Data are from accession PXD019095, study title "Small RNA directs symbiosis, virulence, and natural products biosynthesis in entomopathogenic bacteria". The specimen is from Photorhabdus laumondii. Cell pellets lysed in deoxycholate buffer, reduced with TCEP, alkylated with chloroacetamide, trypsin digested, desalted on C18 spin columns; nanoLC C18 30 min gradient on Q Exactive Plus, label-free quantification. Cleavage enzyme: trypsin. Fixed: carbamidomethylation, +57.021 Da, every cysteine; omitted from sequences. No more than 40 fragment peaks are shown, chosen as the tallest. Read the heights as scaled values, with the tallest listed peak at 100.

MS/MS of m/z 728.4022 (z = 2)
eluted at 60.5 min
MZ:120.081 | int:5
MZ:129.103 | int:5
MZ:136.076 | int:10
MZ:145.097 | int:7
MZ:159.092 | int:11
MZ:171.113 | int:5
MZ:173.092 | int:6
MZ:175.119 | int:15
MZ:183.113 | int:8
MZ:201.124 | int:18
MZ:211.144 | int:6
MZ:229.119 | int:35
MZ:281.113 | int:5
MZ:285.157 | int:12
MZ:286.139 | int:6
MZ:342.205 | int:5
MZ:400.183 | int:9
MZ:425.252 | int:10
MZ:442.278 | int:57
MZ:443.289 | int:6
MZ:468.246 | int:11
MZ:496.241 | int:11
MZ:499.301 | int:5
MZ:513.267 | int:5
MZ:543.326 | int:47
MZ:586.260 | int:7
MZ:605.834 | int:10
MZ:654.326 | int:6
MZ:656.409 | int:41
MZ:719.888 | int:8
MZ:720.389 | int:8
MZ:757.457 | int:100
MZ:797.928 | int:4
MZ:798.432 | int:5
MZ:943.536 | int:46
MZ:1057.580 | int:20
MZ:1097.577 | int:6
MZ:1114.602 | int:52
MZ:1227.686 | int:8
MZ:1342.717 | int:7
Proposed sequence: IDIGNWTITPGIR, probability 99%
Modified residues: none | Matched intensity: 85% | Source protein: TonB-dependent siderophore receptor (GPY51_10465, A0A6L9JKD7) | Location: 500-512 | Species: Photorhabdus laumondii | Order not fixed by the main ion series: P10-I12
Ion assignments:
175.12,y1
442.28,y4
543.33,y5
656.41,y6
757.46,y7
943.54,y8
1057.58,y9
1114.60,y10
1227.69,y11
1342.72,y12
229.12,b2
342.21,b3
513.27,b5
425.25,y4-NH3
1097.58,y10-NH3
605.83,y11-NH3^2
496.24,b5-NH3
201.12,a2
719.89,precursor-NH3^2
171.11,IG internal
285.16,IGN internal
286.14,DIG internal
400.18,DIGN internal
159.09,W immonium
720.39,precursor-NH3^2+i